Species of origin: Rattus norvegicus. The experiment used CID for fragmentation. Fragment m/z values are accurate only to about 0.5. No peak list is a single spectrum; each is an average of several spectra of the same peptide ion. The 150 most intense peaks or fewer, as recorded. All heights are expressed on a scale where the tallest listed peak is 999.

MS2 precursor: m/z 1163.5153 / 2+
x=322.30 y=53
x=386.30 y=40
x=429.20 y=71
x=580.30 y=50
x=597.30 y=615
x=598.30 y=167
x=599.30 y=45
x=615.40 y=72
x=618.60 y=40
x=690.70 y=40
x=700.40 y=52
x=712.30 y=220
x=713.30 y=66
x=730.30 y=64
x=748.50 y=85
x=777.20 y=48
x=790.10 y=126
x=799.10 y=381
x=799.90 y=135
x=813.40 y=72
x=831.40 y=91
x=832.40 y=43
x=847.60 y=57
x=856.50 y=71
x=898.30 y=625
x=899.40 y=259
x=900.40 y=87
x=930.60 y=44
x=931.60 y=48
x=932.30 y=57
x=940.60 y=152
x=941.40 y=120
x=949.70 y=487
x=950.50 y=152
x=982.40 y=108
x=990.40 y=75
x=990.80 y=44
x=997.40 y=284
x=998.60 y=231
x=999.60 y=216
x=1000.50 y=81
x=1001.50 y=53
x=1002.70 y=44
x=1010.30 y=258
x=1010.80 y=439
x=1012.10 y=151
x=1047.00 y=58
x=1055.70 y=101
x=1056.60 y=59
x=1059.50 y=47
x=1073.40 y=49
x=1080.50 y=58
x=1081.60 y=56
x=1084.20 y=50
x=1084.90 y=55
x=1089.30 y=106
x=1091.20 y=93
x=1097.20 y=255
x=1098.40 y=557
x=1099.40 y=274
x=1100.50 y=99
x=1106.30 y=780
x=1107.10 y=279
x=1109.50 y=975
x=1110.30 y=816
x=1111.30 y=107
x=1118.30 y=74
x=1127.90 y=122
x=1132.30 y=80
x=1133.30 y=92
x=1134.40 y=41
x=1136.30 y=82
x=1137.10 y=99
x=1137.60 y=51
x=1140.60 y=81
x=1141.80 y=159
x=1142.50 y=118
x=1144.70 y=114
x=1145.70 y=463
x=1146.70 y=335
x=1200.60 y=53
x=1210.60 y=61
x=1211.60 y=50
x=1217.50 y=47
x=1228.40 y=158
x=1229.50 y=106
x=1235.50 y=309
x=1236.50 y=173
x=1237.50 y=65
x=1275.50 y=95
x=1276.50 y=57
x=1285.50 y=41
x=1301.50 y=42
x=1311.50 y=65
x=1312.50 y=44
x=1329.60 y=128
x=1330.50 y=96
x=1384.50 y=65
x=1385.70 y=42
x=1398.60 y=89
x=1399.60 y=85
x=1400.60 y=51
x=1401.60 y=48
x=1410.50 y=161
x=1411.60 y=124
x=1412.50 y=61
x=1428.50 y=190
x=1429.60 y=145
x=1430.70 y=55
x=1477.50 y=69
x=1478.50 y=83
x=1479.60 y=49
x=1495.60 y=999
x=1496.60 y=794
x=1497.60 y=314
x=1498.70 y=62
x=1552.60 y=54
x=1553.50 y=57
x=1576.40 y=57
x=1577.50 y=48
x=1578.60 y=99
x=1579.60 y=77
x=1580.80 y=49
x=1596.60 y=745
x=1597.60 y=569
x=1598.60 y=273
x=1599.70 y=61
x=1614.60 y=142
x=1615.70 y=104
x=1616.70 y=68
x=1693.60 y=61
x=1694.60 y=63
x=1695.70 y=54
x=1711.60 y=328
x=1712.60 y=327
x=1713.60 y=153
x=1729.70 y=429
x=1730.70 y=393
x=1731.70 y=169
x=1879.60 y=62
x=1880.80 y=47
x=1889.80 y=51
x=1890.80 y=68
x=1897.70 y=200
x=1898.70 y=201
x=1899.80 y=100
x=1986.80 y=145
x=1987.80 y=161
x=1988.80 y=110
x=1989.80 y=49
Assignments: y11 (1495.60), y11 iso1 (1496.60), y17 2+ (1106.30), y12 (1596.60), y6 (898.30), b5-H2O or y4 (597.30), y12 iso1 (1597.60), y8 (1098.40), y14 2+ (949.70), b14 (1729.70), b14 iso1 (1730.70), y12 2+ (799.10), y13 (1711.60), y13 iso1 (1712.60), y9 (1235.50), y7 (997.40), y8 iso1 (1099.40), y6 iso1 (899.40), b6-H2O or y5 (712.30), y14 iso1 (1898.70), y14 (1897.70), b12 (1428.50), y9 iso1 (1236.50), b16-H2O iso1 (1987.80), b10 (1228.40), b12 iso1 (1429.60), b16-H2O (1986.80), b13 (1614.60), b11 (1329.60), b10 iso1 (1229.50), b13 iso1 (1615.70), y16 2+ (1055.70), y12-H2O (1578.60), b11 iso1 (1330.50), b7 (831.40), y10 (1398.60), y10 iso1 (1399.60), y11 2+ (748.50), b5 (615.40), b7-H2O (813.40), b4 (429.20), y11-H2O (1477.50), b15 iso1 (1890.80), b11-H2O (1311.50), b6 (730.30), b10-H2O (1210.60), y13-H2O (1693.60), y8-H2O (1080.50), a10 (1200.60), b15 (1889.80), b10-H2O iso1 (1211.60), b9-H2O (1073.40), y9-H2O (1217.50), b11-H2O iso1 (1312.50), b7 iso1 (832.40)
ID: DTLVWDTPYHTVWDC[+57.0215]DFR (prob. 99%)
Chemical formula: C106H144N26O32S | Bonds covered: 14 of 17 | Residues whose order the peaks leave open: L3-V4, D16-R18